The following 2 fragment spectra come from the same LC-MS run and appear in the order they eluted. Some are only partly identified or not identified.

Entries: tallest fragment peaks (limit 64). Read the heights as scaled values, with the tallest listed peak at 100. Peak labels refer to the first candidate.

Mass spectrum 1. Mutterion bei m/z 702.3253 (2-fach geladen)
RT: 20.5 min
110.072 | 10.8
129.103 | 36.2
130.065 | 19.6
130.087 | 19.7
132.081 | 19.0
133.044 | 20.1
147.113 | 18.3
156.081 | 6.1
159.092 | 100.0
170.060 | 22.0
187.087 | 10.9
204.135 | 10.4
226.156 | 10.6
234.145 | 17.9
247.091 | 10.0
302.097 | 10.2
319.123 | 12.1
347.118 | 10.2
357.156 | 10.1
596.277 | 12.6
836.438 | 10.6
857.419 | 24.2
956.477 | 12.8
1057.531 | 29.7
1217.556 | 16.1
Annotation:
147.113	y1
234.145	y2
857.419	y7
956.477	y8
1057.531	y9
1217.556	y10
347.118	b2
129.103	y1-H2O
130.087	y1-NH3
319.123	a2
110.072	H immonium
133.044	C(cam) immonium
159.092	W immonium
Call: WC[Carbamidomethyl]TVSNH[Carbamidomethyl]EVSK (55%); else WC[Carbamidomethyl]TVSNHE[Carbamidomethyl]VSK (15%)
These differ only in where the modification sits.

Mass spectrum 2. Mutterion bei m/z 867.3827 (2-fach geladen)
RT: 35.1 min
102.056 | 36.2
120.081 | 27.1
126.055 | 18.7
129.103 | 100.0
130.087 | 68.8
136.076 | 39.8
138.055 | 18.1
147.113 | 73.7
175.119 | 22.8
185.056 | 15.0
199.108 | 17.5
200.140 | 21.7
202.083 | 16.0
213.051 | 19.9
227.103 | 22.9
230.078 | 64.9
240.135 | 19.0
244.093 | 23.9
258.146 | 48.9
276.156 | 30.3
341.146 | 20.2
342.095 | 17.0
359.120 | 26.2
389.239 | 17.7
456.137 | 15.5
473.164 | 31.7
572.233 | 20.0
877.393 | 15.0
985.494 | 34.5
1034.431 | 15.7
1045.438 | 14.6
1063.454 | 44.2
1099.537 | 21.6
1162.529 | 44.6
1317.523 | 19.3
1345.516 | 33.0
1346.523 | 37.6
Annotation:
147.113	y1
276.156	y2
389.239	y3
877.393	y7
1063.454	y9
1162.529	y10
230.078	b2
359.120	b3
473.164	b4
572.233	b5
1345.516	b12
129.103	y1-H2O
130.087	y1-NH3
258.146	y2-H2O
1045.438	y9-H2O
213.051	b2-NH3
342.095	b3-NH3
456.137	b4-NH3
202.083	a2
1317.523	a12
244.093	internal-NE
102.056	E immonium
136.076	Y immonium
1346.523	b12 13C
Call: DNENVVGEYSSELEK and a sodium ion in place of a proton (+21.982 Da), position not fixed by the fragments (90%)

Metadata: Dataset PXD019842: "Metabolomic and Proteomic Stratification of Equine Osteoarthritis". Taxonomy: Equus caballus. The sample: material: synovial fluid; extract: native (no depletion). Digested with trypsin. Data were collected on Q Exactive.